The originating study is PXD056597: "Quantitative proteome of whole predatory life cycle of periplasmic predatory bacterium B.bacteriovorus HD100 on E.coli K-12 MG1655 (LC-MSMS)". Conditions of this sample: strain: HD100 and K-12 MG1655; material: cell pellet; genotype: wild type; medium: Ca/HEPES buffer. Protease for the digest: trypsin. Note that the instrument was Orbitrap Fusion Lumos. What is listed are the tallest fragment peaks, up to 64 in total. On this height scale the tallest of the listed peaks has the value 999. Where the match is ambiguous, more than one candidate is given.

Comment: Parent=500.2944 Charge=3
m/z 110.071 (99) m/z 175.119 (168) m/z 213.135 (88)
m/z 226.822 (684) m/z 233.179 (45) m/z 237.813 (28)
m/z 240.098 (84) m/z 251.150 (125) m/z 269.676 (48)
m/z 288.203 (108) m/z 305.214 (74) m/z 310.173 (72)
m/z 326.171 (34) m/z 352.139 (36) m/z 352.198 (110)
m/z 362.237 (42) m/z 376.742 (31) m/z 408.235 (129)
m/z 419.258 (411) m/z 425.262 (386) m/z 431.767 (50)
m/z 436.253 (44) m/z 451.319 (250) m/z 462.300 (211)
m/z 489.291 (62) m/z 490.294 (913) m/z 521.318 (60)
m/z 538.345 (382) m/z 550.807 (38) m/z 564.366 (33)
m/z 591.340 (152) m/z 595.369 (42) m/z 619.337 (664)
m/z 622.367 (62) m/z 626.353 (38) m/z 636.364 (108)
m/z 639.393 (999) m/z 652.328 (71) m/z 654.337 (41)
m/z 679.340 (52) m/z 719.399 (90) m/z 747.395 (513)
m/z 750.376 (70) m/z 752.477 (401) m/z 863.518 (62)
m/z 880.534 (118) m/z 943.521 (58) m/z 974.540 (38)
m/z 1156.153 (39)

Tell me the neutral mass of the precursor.
1497.861 Da, where the mass equals 3 times (m/z − 1.00728).

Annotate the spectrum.
110.07 Imm-H, 175.12 y1, 213.14 y3²⁺, 251.15 internal IH, 269.68 y4²⁺, 288.20 y2, 305.21 cleaved tag, 352.20 internal TIH, 362.24 b1, 376.74 y6²⁺, 408.24 y3-NH3, 419.26 b2, 425.26 y3, 431.77 y7-H2O²⁺, 462.30 a3, 490.29 b3, 521.32 y4-NH3, 538.35 y4, 591.34 a4, 619.34 b4, 622.37 y5-NH3, 639.39 y5, 719.40 a5, 747.40 b5, 752.48 y6, 880.53 y7, 943.52 b7-H2O

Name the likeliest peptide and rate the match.
[TMTpro]-GGAEQITIHLR, almost certain

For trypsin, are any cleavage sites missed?
Zero.

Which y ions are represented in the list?
y1, y2, y3, y4, y5, y6 and y7.